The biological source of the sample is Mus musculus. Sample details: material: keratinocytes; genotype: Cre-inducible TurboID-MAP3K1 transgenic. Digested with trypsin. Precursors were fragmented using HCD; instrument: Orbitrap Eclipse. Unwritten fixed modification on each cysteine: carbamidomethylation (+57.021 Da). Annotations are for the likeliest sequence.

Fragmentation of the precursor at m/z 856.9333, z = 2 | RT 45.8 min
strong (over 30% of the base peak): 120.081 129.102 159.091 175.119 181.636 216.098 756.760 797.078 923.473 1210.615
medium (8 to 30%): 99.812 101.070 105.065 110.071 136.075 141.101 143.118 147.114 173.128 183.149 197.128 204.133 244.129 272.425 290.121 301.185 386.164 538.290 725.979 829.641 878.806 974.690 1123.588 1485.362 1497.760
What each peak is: 175.119 is y1 +R, 923.473 is y7, 1123.588 is y9 +SI, 1210.615 is y10 +S, 1497.760 is y13 +STV, 216.098 is b2 +SQ, 386.164 is b4-H2O, 101.070 is Imm-Q, 120.081 is Imm-F, 159.091 is Imm-W
Proposed peptides:
- SQSTVSSIFSEAWKR | 0.90
Modifications: none; Molecular formula: C75H117N21O25; Monoisotopic mass: 1711.8529 Da; Precursor mass error: -0.5 ppm; Intensity explained: 38%; Bonds covered: 5 of 14; Protein match: Ras association (RalGDS/AF-6) and pleckstrin homology domains 1 (Raph1, F2Z3U3); Taxon: Mus musculus; Precursor neutral mass: 1711.852 Da; Residues whose order the peaks leave open: S1-Q2, S3-V5, S7-I8, F9-K14